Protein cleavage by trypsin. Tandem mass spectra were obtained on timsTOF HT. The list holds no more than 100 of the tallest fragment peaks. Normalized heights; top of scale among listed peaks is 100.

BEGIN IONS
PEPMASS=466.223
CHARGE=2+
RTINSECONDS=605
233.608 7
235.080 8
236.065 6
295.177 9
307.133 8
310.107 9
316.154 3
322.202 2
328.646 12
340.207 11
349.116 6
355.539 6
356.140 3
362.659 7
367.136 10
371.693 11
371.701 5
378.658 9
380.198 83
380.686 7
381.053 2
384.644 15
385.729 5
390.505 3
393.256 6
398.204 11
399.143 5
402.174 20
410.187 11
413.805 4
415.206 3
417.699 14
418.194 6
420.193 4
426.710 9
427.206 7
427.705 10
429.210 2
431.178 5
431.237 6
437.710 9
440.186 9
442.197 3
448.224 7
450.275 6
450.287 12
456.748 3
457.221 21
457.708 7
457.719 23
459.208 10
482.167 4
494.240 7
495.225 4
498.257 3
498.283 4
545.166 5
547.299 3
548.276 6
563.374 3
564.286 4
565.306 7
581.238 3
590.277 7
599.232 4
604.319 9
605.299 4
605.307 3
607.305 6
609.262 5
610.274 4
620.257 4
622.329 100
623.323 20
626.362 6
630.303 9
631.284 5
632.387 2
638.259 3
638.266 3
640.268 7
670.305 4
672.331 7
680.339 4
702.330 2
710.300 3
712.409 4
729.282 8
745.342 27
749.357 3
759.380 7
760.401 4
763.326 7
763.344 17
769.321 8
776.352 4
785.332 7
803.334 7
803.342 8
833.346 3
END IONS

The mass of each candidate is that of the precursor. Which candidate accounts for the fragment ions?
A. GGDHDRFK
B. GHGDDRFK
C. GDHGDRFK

Choice C, GDHGDRFK. Totals of matched b and y ions: 7 for A, 8 for B and 10 for C.

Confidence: 0.99
Ions assigned: 622.329 [y5], 380.198 [y6^2+], 457.719 [precursor-H2O^2+ isotope], 457.221 [precursor-H2O^2+], 450.287 [y3], 367.136 [b4], 604.319 [y5-H2O], 437.710 [y7^2+], 759.380 [y6], 457.708 [precursor-NH3^2+], 785.332 [b7], 565.306 [y4], 548.276 [y4-NH3], 620.257 [b6-H2O], 482.167 [b5], 605.307 [y5-NH3], 638.266 [b6], 547.299 [y4-H2O]